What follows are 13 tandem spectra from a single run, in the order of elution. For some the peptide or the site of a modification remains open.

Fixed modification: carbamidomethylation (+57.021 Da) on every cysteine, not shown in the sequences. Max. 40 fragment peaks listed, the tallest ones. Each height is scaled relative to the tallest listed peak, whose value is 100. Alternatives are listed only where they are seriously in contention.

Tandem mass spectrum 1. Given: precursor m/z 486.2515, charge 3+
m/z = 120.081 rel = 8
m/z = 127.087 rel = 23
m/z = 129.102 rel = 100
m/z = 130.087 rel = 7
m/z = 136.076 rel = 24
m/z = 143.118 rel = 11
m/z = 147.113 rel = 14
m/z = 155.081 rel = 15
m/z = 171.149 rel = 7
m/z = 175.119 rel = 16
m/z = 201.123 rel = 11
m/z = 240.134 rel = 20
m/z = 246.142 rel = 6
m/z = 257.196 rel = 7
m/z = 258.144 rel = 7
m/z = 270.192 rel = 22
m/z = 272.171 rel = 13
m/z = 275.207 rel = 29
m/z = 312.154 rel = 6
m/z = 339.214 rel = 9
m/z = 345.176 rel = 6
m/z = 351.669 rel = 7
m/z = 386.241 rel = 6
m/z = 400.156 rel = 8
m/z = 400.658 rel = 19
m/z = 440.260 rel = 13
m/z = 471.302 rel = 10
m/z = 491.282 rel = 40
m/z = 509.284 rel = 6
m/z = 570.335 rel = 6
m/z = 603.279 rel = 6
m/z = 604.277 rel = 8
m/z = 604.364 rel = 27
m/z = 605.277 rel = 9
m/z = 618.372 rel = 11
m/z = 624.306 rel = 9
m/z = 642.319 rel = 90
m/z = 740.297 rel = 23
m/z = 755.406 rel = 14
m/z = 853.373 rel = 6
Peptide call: RIS[Phospho]TSDILSEKK (60%) / RIST[Phospho]SDILSEKK (20%) / RISTS[Phospho]DILSEKK (20%)
From protein: Zinc finger C3H1 domain-containing protein (ZFC3H1, O60293) | Organism: Homo sapiens
Explained peaks, taking the likeliest candidate: 147.113 (y1); 275.207 (y2); 491.282 (y4); 246.142 (y4++); 604.364 (y5); 270.192 (b2); 740.297 (b6); 853.373 (b7); 129.102 (y1-H2O); 130.087 (y1-NH3); 257.196 (y2-H2O); 386.241 (y3-H2O); 127.087 (b2-NH3++); 339.214 (b3-H3PO4); 440.260 (b4-H3PO4); 642.319 (b6-H3PO4); 755.406 (b7-H3PO4); 201.123 (LS internal); 240.134 (EK-H2O internal); 258.144 (EK internal); 345.176 (SEK internal)

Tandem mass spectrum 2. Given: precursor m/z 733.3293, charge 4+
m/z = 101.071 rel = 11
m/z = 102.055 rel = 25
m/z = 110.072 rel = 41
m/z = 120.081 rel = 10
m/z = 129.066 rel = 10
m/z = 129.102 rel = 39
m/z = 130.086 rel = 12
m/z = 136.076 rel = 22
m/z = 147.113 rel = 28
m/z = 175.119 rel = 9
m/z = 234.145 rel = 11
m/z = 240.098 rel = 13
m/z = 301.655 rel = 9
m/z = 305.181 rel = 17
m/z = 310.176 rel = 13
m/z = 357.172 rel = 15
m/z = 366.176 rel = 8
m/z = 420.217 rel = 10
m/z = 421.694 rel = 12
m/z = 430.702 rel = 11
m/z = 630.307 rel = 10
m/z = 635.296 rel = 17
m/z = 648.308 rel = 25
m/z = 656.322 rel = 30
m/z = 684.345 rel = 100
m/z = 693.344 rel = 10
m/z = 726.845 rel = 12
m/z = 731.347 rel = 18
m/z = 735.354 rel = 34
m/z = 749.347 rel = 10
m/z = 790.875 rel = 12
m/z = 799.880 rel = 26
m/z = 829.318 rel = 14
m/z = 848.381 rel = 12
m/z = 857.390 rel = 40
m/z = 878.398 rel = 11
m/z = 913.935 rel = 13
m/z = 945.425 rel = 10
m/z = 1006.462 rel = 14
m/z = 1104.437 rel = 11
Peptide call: SRTSS[Phospho]FTEQLDEGTPNRENASTHASK (30%) / SRTS[Phospho]SFTEQLDEGTPNRENASTHASK (25%) / S[Phospho]RTSSFTEQLDEGTPNRENASTHASK (20%) / SRT[Phospho]SSFTEQLDEGTPNRENASTHASK (10%)
From protein: Isoform 5 of Golgin subfamily A member 4 (GOLGA4, Q13439-5) | Organism: Homo sapiens
Explained peaks, taking the likeliest candidate: 147.113 (y1); 234.145 (y2); 305.181 (y3); 656.322 (y12++); 735.354 (y14++); 799.880 (y15++); 857.390 (y16++); 913.935 (y17++); 1104.437 (b9); 129.102 (y1-H2O); 130.086 (y1-NH3); 726.845 (y14-NH3++); 790.875 (y15-H2O++); 848.381 (y16-H2O++); 648.308 (b6-H3PO4); 829.318 (b7-H2O); 878.398 (b8-H3PO4); 1006.462 (b9-H3PO4); 101.071 (immonium Q); 102.055 (immonium E); 110.072 (immonium H); 120.081 (immonium F)

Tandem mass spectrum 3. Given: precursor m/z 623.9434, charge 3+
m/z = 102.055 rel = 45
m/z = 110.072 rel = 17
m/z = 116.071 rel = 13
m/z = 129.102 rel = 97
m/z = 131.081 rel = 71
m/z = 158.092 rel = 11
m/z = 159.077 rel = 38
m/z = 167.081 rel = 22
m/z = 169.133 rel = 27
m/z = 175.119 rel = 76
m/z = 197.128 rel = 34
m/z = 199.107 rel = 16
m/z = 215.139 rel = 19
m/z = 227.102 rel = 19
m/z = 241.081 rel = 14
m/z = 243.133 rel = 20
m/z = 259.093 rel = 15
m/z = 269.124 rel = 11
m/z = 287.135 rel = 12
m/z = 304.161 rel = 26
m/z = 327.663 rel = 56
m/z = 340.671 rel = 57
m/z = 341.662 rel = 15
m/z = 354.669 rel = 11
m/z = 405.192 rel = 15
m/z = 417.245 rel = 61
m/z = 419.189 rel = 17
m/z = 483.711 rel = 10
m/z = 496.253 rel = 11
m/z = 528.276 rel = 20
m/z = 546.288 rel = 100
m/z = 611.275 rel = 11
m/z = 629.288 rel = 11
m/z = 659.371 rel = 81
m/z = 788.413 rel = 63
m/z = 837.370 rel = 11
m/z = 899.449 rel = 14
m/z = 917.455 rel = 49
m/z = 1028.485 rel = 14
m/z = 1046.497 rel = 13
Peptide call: SAKDGTS[Phospho]PEEEIEIER (75%) / SAKDGT[Phospho]SPEEEIEIER (20%)
From protein: ESF1 homolog (ESF1, Q9H501) | Organism: Homo sapiens
Explained peaks, taking the likeliest candidate: 175.119 (y1); 304.161 (y2); 417.245 (y3); 546.288 (y4); 659.371 (y5); 788.413 (y6); 917.455 (y7); 1046.497 (y8); 159.077 (b2); 158.092 (y1-NH3); 287.135 (y2-NH3); 528.276 (y4-H2O); 899.449 (y7-H2O); 1028.485 (y8-H2O); 629.288 (b7-H3PO4); 131.081 (a2); 199.107 (PE-CO internal); 215.139 (EI-CO internal); 227.102 (PE internal); 241.081 (EE-H2O internal); 243.133 (EI internal); 259.093 (EE internal); 102.055 (immonium E)

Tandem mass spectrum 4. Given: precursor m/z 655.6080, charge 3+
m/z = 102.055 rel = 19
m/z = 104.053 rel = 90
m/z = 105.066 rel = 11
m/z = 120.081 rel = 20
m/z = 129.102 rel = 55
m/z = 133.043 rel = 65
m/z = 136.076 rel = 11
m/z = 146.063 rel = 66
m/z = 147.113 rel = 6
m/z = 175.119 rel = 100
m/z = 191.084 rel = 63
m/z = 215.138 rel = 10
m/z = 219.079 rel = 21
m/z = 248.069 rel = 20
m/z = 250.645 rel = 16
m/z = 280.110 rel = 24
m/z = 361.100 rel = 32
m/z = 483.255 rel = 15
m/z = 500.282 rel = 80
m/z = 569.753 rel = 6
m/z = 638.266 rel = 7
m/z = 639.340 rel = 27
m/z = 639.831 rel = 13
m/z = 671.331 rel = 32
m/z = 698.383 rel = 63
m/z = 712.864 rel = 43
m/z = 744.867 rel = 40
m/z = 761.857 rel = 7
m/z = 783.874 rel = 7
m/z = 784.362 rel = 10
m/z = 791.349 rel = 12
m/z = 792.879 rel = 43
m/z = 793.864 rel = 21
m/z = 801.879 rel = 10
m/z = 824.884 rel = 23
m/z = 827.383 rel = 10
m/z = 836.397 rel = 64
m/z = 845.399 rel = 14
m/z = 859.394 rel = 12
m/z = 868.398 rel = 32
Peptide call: MSCFSRPSM[Oxidation]S[Phospho]PTPLDR (75%) / MSCFSRPS[Phospho]M[Oxidation]SPTPLDR (10%)
From protein: Serine/arginine repetitive matrix protein 2 (SRRM2, Q9UQ35) | Organism: Homo sapiens
Explained peaks, taking the likeliest candidate: 175.119 (y1); 500.282 (y4); 250.645 (y4++); 698.383 (y6); 219.079 (b2); 483.255 (y4-NH3); 671.331 (y12-H3PO4++); 744.867 (y13-H3PO4++); 824.884 (y14-H3PO4++); 868.398 (y15-H3PO4++); 361.100 (b3-H2O); 191.084 (a2); 248.069 (SC internal); 104.053 (immonium M); 120.081 (immonium F); 133.043 (immonium C(cam))

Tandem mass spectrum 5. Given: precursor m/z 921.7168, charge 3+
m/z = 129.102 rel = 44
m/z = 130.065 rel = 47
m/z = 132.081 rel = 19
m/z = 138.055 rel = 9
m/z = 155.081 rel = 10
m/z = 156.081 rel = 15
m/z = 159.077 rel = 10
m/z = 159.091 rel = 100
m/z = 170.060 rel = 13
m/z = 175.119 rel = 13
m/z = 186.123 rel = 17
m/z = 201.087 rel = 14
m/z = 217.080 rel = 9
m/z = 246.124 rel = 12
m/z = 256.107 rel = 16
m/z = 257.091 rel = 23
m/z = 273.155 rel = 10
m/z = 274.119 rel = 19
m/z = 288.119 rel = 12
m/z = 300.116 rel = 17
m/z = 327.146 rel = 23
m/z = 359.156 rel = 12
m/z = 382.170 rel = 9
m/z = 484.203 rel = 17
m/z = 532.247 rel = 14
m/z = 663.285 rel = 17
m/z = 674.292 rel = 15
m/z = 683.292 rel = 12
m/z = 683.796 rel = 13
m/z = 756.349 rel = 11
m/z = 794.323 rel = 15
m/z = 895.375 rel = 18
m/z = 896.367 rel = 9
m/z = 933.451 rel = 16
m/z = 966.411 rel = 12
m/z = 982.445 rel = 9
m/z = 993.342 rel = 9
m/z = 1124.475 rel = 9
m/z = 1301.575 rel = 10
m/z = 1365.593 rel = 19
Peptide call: WSAEASGKPSPSDPGSGTATMMNS[Phospho]SSR (35%) / WSAEASGKPSPSDPGSGTATMMNSSS[Phospho]R (30%) / WSAEASGKPSPSDPGSGTATMMNSS[Phospho]SR (25%)
From protein: Transport and Golgi organization protein 1 homolog (MIA3, Q5JRA6) | Organism: Homo sapiens
Explained peaks, taking the likeliest candidate: 175.119 (y1); 993.342 (y8); 274.119 (b2); 1124.475 (b23++); 532.247 (y5-H3PO4); 663.285 (y6-H3PO4); 794.323 (y7-H3PO4); 895.375 (y8-H3PO4); 966.411 (y9-H3PO4); 1365.593 (y14-H3PO4); 683.292 (y14-H3PO4++); 256.107 (b2-H2O); 327.146 (b3-H2O); 246.124 (a2); 155.081 (PG internal); 159.077 (SA internal); 186.123 (GK internal); 201.087 (AE internal); 273.155 (SGK internal); 288.119 (SAE internal); 359.156 (SAEA internal); 484.203 (PSPSD internal); 159.091 (immonium W); 683.796 (y14-H3PO4++ iso1)

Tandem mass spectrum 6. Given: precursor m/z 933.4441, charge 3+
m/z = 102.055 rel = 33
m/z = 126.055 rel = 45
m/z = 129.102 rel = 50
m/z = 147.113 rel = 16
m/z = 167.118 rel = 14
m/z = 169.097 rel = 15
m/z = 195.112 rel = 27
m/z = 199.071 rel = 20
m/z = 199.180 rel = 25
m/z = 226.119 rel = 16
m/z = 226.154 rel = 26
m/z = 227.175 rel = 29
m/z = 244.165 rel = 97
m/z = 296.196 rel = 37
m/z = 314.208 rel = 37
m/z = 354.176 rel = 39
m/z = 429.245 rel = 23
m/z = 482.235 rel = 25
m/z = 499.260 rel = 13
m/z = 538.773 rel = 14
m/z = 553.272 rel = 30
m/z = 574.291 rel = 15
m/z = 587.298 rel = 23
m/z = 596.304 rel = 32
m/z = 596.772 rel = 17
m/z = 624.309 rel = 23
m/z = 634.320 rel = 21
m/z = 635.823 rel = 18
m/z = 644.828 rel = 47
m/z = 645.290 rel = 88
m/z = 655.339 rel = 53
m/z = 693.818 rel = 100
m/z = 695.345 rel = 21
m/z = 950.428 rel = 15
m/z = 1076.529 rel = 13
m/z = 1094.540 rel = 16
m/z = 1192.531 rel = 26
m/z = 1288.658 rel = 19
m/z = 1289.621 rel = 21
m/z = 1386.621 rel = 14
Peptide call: LLSMPGAQGAAAAGSEPPPATTS[Phospho]PEGQPK (65%) / LLSMPGAQGAAAAGSEPPPAT[Phospho]TSPEGQPK (10%) / LLSMPGAQGAAAAGSEPPPATT[Phospho]SPEGQPK (10%)
From protein: Histone-lysine N-methyltransferase EHMT2 (EHMT2, Q96KQ7) | Organism: Homo sapiens
Explained peaks, taking the likeliest candidate: 147.113 (y1); 244.165 (y2); 429.245 (y4); 655.339 (y6); 1192.531 (y11); 596.772 (y11++); 645.290 (y12++); 1386.621 (y13); 693.818 (y13++); 227.175 (b2); 314.208 (b3); 129.102 (y1-H2O); 226.154 (y2-H2O); 1094.540 (y11-H3PO4); 596.304 (y12-H3PO4++); 1288.658 (y13-H3PO4); 644.828 (y13-H3PO4++); 296.196 (b3-H2O); 199.180 (a2); 167.118 (PP-CO internal); 169.097 (PA internal); 195.112 (PP internal); 226.119 (QP internal); 354.176 (PGAQ internal); 482.235 (PGAQGA internal); 102.055 (immonium E)

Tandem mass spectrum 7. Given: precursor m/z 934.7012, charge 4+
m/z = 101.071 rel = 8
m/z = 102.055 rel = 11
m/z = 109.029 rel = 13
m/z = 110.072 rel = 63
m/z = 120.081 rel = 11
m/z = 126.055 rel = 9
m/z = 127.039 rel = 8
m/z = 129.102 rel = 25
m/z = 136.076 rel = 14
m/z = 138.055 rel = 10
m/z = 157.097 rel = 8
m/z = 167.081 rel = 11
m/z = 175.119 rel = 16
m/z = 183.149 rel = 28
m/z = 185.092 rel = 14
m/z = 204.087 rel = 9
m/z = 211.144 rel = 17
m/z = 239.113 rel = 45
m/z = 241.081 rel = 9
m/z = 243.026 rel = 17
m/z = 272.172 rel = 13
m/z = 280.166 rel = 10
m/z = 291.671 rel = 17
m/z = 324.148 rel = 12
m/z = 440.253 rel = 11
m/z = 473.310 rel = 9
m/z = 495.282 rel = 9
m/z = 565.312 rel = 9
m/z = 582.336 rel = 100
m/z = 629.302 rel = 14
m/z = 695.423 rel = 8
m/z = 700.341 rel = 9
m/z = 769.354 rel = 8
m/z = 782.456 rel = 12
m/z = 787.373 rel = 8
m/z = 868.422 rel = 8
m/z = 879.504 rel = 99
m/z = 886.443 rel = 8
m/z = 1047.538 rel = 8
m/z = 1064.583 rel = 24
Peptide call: HTFSGVASVES[Phospho]SSGEAFHVGKT[Phospho]PIVGQPSIPGGPVR (30%) / HTFSGVASVESS[Phospho]SGEAFHVGKT[Phospho]PIVGQPSIPGGPVR (20%) / HTFSGVASVESSS[Phospho]GEAFHVGKT[Phospho]PIVGQPSIPGGPVR (20%) / HTFSGVASVES[Phospho]SS[Phospho]GEAFHVGKTPIVGQPSIPGGPVR (5%)
Explained peaks, taking the likeliest candidate: 175.119 (y1); 582.336 (y6); 291.671 (y6++); 695.423 (y7); 782.456 (y8); 879.504 (y9); 440.253 (y9++); 1064.583 (y11); 239.113 (b2); 629.302 (b6); 700.341 (b7); 787.373 (b8); 886.443 (b9); 565.312 (y6-NH3); 495.282 (y10-H2O++); 868.422 (b9-H2O); 129.102 (GV-CO internal); 157.097 (GV internal); 167.081 (PS-H2O internal); 183.149 (PI-CO internal); 185.092 (PS internal); 211.144 (PI internal); 101.071 (immonium Q); 102.055 (immonium E); 110.072 (immonium H); 120.081 (immonium F)

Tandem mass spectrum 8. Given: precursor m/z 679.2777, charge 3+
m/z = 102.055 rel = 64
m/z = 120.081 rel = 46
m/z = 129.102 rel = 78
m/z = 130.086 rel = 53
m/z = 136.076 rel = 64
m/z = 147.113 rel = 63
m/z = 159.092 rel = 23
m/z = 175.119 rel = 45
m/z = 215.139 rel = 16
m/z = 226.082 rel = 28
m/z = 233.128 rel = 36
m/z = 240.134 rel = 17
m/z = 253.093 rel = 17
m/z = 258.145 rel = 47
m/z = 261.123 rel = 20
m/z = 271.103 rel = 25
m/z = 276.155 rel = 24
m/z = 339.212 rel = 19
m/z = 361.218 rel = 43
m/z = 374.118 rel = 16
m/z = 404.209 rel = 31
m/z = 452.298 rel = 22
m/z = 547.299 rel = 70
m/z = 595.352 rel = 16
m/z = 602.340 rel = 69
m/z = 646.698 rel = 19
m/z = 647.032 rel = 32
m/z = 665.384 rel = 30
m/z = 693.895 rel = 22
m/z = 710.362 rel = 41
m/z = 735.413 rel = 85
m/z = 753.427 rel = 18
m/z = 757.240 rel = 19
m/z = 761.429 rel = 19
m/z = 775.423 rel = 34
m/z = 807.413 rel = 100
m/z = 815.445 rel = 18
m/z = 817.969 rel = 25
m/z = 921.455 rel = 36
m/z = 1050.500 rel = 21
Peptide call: NS[Phospho]SMDEEIENPYWSVR (60%) / NSS[Phospho]MDEEIENPYWSVR (35%)
From protein: Dixin (DIXDC1, Q155Q3) | Organism: Homo sapiens
Explained peaks, taking the likeliest candidate: 175.119 (y1); 361.218 (y3); 547.299 (y4); 710.362 (y5); 807.413 (y6); 404.209 (y6++); 921.455 (y7); 1050.500 (y8); 271.103 (b3-H3PO4); 374.118 (DEE internal); 102.055 (immonium E); 136.076 (immonium Y); 159.092 (immonium W)

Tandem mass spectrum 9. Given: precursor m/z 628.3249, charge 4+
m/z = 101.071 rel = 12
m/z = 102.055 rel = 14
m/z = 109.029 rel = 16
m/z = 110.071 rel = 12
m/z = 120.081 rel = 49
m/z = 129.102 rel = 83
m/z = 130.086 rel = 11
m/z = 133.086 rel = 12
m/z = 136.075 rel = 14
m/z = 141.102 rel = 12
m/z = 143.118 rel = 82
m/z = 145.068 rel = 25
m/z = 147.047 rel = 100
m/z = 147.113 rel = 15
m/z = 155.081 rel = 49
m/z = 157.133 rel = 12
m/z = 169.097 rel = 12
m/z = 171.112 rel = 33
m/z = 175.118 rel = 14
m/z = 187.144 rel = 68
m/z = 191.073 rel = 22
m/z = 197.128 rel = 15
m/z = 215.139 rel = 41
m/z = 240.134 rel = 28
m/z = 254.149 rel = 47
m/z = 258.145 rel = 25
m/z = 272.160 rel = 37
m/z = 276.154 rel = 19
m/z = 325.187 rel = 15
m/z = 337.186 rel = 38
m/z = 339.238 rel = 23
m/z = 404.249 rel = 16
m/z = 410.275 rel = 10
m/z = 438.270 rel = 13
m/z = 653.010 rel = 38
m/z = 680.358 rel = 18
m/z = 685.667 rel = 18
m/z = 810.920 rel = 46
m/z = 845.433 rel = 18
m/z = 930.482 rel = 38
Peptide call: GLTLAPGLS[Phospho]PARPLFGSDFEKEK (90%)
PTMs: phosphorylation on S9 | Formula: C111H177N28O36P | Explained intensity: 67% | From protein: Interferon regulatory factor 2-binding protein 1 (IRF2BP1, Q8IU81) | Organism: Homo sapiens
Explained peaks: 147.113 (y1); 276.154 (y2); 404.249 (y3); 680.358 (y5); 810.920 (y14++); 685.667 (y18+++); 171.112 (b2); 272.160 (b3); 129.102 (y1-H2O); 130.086 (y1-NH3); 258.145 (y2-H2O); 845.433 (y15-H3PO4++); 930.482 (y17-H3PO4++); 254.149 (b3-H2O); 438.270 (b5-H2O); 143.118 (a2); 141.102 (AP-CO internal); 155.081 (PG internal); 169.097 (AP internal); 187.144 (LT-CO internal); 197.128 (LT-H2O internal); 215.139 (LT internal); 102.055 (immonium E); 120.081 (immonium F)

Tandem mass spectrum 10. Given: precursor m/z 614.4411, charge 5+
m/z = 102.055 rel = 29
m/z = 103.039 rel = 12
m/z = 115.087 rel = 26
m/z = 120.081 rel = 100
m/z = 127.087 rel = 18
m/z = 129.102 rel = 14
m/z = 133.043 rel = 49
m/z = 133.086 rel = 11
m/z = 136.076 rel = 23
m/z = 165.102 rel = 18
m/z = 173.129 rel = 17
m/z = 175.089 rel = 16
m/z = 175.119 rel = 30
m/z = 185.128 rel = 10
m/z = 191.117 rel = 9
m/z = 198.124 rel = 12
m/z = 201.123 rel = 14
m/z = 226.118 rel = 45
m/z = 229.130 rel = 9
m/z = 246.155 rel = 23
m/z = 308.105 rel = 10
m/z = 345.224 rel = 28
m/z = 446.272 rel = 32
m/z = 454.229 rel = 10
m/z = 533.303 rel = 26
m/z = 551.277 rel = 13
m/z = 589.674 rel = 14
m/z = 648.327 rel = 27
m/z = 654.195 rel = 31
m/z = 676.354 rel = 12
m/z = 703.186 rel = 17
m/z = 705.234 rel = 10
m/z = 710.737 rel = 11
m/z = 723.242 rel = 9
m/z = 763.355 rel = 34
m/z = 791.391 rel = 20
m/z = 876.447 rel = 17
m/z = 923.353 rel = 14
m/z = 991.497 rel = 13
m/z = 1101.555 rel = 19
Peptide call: AMDNHS[Phospho]DS[Phospho]EEELAAFCPQLDDSTVAR (90%)
PTMs: phosphorylation on S6 and phosphorylation on S8 | Formula: C118H184N34O54P2S2 | Explained intensity: 75% | From protein: Reticulophagy regulator 3 (RETREG3, Q86VR2) | Organism: Homo sapiens
Explained peaks: 175.119 (y1); 246.155 (y2); 345.224 (y3); 446.272 (y4); 533.303 (y5); 648.327 (y6); 763.355 (y7); 876.447 (y8); 1101.555 (y10); 551.277 (y10++); 703.186 (b11++); 229.130 (y2-NH3); 589.674 (b10-H3PO4++); 654.195 (b11-H3PO4++); 710.737 (b12-H3PO4++); 175.089 (a2); 173.129 (TV-CO internal); 185.128 (LA internal); 198.124 (PQ-CO internal); 201.123 (TV internal); 226.118 (PQ internal); 308.105 (FC internal); 454.229 (PQLD internal); 102.055 (immonium E); 120.081 (immonium F); 133.043 (immonium C(cam))

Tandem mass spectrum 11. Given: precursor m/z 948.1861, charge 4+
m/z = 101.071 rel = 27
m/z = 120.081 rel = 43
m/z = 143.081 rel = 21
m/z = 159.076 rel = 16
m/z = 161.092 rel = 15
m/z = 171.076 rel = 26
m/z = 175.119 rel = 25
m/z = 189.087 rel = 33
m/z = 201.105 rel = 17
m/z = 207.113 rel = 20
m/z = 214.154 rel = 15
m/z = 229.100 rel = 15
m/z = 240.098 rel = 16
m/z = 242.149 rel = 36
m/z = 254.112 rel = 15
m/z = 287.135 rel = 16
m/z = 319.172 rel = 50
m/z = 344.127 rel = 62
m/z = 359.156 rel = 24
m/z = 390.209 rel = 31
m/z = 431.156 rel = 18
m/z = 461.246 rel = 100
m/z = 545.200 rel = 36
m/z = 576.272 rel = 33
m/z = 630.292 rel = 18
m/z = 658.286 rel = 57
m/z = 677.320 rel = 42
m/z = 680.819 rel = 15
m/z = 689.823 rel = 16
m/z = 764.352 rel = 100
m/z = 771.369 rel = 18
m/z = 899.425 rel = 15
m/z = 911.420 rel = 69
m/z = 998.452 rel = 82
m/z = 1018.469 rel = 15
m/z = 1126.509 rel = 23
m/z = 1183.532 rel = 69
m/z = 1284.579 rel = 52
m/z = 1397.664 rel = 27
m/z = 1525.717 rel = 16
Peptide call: STST[Phospho]PNVHMVSTTAPMDSNLIQLTGQSFSTDAAGSR (40%) / STS[Phospho]TPNVHMVSTTAPMDSNLIQLTGQSFSTDAAGSR (15%) / STSTPNVHMVS[Phospho]TTAPMDSNLIQLTGQSFSTDAAGSR (15%)
Explained peaks, taking the likeliest candidate: 175.119 (y1); 319.172 (y3); 390.209 (y4); 461.246 (y5); 576.272 (y6); 677.320 (y7); 764.352 (y8); 911.420 (y9); 998.452 (y10); 1126.509 (y11); 1183.532 (y12); 1284.579 (y13); 1397.664 (y14); 1525.717 (y15); 189.087 (b2); 171.076 (b2-H2O); 359.156 (b4-H3PO4); 161.092 (a2); 143.081 (AA internal); 159.076 (TG internal); 201.105 (PM-CO internal); 214.154 (IQ-CO internal); 229.100 (PM internal); 242.149 (IQ internal); 287.135 (TGQ internal); 344.127 (PMD internal); 431.156 (PMDS internal); 545.200 (PMDSN internal); 658.286 (PMDSNL internal); 101.071 (immonium Q); 120.081 (immonium F)

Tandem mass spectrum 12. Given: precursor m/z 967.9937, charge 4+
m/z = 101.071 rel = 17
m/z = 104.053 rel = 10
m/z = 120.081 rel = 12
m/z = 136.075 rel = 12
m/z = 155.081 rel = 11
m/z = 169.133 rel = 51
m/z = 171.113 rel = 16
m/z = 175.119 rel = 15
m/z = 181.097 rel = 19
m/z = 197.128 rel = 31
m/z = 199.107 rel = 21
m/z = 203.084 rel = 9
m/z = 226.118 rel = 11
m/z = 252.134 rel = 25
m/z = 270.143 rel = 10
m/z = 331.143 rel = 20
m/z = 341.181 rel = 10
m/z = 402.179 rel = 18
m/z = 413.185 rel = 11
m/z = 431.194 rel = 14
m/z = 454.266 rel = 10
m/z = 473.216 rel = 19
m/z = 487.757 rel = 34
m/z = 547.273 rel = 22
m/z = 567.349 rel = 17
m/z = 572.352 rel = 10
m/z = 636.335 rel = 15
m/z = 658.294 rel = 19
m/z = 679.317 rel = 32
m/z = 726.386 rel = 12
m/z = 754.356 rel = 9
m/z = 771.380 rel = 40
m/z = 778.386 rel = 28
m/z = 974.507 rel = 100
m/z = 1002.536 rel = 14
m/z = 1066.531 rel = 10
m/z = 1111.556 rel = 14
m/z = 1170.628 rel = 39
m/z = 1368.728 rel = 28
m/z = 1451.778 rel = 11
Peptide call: AMQAAGQIPATALLPTMTPDGLAVT[Phospho]PTPVPVVGSQMTR (90%)
PTMs: phosphorylation on T25 | Formula: C165H279N44O54PS3 | Explained intensity: 88% | From protein: Splicing factor U2AF 65 kDa subunit (U2AF2, P26368) | Organism: Homo sapiens
Explained peaks: 175.119 (y1); 679.317 (y6); 778.386 (y7); 974.507 (y9); 487.757 (y9++); 1170.628 (y11); 636.335 (y12++); 1368.728 (y13); 203.084 (b2); 331.143 (b3); 402.179 (b4); 473.216 (b5); 658.294 (b7); 771.380 (b8); 1111.556 (b12); 1451.778 (y14-H3PO4); 726.386 (y14-H3PO4++); 1002.536 (y20-H3PO4++); 754.356 (b8-NH3); 169.133 (PV-CO internal); 171.113 (GL internal); 181.097 (PT-H2O internal); 197.128 (PV internal); 199.107 (PT internal); 252.134 (PAT-H2O internal); 270.143 (PAT internal); 341.181 (PATA internal); 431.194 (PTMT internal); 454.266 (PATAL internal); 567.349 (PATALL internal); 101.071 (immonium Q); 104.053 (immonium M)

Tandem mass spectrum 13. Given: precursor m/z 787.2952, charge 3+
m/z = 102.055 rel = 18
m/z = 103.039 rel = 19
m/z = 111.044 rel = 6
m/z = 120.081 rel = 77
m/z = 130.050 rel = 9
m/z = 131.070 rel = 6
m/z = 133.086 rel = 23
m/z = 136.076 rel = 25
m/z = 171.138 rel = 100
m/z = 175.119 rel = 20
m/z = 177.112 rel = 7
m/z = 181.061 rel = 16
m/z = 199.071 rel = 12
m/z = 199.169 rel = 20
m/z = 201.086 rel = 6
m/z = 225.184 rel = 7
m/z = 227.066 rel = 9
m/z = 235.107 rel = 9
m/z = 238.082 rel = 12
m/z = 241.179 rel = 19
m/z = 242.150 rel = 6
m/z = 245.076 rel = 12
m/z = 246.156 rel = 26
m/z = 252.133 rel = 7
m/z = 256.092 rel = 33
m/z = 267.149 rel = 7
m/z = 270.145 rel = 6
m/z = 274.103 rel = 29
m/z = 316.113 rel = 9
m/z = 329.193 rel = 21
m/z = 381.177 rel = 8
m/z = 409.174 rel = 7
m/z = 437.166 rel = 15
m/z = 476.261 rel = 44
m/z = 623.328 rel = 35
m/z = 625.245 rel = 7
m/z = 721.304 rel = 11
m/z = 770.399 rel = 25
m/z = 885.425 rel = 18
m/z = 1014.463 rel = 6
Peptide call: [Acetyl]-SSGYSS[Phospho]LEEDAEDFFFT[Phospho]AR (75%) / [Acetyl]-SSGYS[Phospho]SLEEDAEDFFFT[Phospho]AR (20%)
From protein: Ras association domain-containing protein 3 (RASSF3, Q86WH2) | Organism: Homo sapiens
Explained peaks, taking the likeliest candidate: 175.119 (y1); 246.156 (y2); 721.304 (y5); 130.050 (b1); 274.103 (b3); 437.166 (b4); 329.193 (y3-H3PO4); 476.261 (y4-H3PO4); 623.328 (y5-H3PO4); 770.399 (y6-H3PO4); 885.425 (y7-H3PO4); 1014.463 (y8-H3PO4); 199.071 (b2-H2O); 256.092 (b3-H2O); 102.055 (a1); 409.174 (a4); 201.086 (AE internal); 227.066 (ED-H2O internal); 245.076 (ED internal); 316.113 (EDA internal); 120.081 (immonium F); 136.076 (immonium Y)

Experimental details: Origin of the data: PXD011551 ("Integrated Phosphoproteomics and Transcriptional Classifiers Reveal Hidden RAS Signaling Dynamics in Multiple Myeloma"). Species of origin: Homo sapiens. Proteins were proteolysed with trypsin. Which instrument and fragmentation? Q Exactive Plus and HCD.